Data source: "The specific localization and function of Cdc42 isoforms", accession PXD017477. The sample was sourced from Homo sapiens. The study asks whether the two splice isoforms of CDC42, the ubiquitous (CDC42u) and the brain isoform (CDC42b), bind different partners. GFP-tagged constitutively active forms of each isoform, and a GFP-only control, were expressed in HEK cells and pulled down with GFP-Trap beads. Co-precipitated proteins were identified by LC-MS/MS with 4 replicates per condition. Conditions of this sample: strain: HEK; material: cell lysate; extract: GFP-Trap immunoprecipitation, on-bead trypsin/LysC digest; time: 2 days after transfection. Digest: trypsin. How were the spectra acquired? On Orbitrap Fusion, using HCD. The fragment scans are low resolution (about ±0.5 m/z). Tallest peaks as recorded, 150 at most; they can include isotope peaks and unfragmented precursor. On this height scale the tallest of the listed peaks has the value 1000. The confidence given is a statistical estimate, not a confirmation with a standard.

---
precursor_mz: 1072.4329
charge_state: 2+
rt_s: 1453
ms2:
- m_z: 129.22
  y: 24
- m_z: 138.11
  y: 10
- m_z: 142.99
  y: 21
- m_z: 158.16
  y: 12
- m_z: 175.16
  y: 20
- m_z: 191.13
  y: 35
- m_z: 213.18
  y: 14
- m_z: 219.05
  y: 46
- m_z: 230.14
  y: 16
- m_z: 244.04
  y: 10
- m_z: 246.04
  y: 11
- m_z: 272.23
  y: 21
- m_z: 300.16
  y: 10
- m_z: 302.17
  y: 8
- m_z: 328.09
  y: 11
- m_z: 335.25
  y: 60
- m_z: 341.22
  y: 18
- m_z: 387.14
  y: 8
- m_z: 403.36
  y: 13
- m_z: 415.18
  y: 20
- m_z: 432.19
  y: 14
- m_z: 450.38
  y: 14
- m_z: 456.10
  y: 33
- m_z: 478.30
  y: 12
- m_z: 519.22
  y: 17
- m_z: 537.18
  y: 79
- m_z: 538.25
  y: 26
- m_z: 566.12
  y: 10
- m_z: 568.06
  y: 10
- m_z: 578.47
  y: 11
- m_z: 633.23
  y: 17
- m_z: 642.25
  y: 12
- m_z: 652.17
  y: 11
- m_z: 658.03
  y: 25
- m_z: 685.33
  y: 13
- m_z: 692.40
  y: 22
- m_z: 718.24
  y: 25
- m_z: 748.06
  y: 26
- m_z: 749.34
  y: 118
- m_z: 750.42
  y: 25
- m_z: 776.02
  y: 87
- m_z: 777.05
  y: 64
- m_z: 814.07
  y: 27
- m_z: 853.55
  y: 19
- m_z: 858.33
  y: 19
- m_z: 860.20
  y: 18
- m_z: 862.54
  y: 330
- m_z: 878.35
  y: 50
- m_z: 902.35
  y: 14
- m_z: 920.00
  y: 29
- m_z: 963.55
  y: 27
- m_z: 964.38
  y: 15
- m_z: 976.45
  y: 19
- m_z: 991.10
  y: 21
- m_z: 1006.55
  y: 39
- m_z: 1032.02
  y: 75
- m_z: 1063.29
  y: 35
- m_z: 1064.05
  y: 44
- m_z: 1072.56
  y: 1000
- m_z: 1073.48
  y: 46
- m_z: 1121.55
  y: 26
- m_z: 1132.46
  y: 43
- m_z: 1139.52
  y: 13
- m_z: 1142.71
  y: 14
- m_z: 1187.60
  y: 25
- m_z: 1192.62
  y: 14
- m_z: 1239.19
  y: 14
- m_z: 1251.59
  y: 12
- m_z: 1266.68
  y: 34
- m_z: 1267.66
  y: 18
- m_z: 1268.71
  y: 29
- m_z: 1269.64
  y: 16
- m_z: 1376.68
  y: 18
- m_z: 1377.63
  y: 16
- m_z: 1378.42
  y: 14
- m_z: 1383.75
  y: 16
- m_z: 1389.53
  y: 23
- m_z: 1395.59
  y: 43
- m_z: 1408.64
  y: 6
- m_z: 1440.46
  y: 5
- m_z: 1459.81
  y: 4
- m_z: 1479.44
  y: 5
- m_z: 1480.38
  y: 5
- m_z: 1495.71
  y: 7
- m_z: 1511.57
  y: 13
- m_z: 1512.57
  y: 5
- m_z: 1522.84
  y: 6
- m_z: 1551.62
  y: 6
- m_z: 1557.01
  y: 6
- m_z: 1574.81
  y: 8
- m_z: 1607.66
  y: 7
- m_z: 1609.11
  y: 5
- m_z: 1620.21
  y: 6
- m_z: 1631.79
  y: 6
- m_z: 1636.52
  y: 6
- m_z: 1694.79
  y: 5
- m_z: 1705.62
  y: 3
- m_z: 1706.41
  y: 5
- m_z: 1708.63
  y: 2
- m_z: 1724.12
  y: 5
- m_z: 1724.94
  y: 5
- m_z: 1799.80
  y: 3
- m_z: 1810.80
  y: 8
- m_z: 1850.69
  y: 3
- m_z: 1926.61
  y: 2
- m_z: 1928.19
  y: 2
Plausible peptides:
1. SMSDPDQDFDKEPDSDSTK: 0.99
Error: -1.1 ppm
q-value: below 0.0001
Protein: Serine/threonine-protein kinase MRCK beta (CDC42BPB, Q9Y5S2)
Measured neutral mass: 2142.851 Da
Fragment annotation: {"129.22": "y1-H2O", "191.13": "a2", "219.05": "b2", "230.14": "y2-H2O", "335.25": "y3", "403.36": "b4-H2O", "432.19": "y4-H2O", "450.38": "y4", "519.22": "y5-H2O", "537.18": "y5", "538.25": "y5 M+1", "633.23": "b6", "652.17": "y6", "692.40": "y12 2+", "749.34": "y7", "750.42": "y7 M+1", "814.07": "y14 2+", "858.33": "b8-H2O", "862.54": "y15 2+", "878.35": "y8", "920.00": "y16 2+", "963.55": "y17 2+", "1006.55": "y9", "1063.29": "precursor-H2O 2+", "1251.59": "y11-NH3", "1266.68": "b11", "1267.66": "b11 M+1", "1268.71": "y11", "1269.64": "y11 M+1", "1383.75": "y12", "1395.59": "b12", "1511.57": "y13", "1512.57": "y13 M+1", "1607.66": "b14", "1694.79": "b15"}